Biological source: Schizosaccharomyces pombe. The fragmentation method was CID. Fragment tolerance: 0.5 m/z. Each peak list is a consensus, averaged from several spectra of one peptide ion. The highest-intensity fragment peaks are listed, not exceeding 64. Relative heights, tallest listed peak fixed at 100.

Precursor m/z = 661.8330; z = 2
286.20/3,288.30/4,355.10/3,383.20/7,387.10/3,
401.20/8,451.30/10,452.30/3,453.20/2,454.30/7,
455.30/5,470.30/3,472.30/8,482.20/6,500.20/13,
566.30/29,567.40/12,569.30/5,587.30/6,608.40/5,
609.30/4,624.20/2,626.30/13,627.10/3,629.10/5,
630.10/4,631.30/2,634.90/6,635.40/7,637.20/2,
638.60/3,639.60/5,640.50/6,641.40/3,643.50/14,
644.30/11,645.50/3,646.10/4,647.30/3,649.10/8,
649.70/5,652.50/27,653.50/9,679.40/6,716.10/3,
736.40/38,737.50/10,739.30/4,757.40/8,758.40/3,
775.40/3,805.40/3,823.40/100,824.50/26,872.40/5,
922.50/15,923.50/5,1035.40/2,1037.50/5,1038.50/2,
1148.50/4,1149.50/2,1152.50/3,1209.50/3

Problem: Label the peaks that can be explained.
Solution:
288.30	y2 +IR
451.30	y3 +Y
566.30	y4 +D
679.40	y5 +I
736.40	y6 +G
823.40	y7 +S
922.50	y8 +V
1037.50	y9 +D
1152.50	y10 +D
1209.50	y11 +G
286.20	b3 +LGD
401.20	b4 +D
500.20	b5 +V
587.30	b6 +S
644.30	b7 +G
757.40	b8 +I
872.40	b9 +D
1035.40	b10 +Y
1148.50	b11 +I
805.40	y7-H2O
383.20	b4-H2O
482.20	b5-H2O
569.30	b6-H2O
626.30	b7-H2O
739.30	b8-H2O
472.30	a5
452.30	y3 13C
567.40	y4 13C
737.50	y6 13C
758.40	b8 13C
824.50	y7 13C
923.50	y8 13C
1038.50	y9 13C
1149.50	b11 13C

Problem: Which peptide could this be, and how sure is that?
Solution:
- LGDDVSGIDYIR (99%)

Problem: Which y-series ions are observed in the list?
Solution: y2, y3, y4, y5, y6, y7, y8, y9, y10 and y11.

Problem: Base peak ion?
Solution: m/z 823.40 is labelled y7, which refers to the last 7 residues (SGIDYIR), charge 1+.

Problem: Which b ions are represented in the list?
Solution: b3, b4, b5, b6, b7, b8, b9, b10 and b11.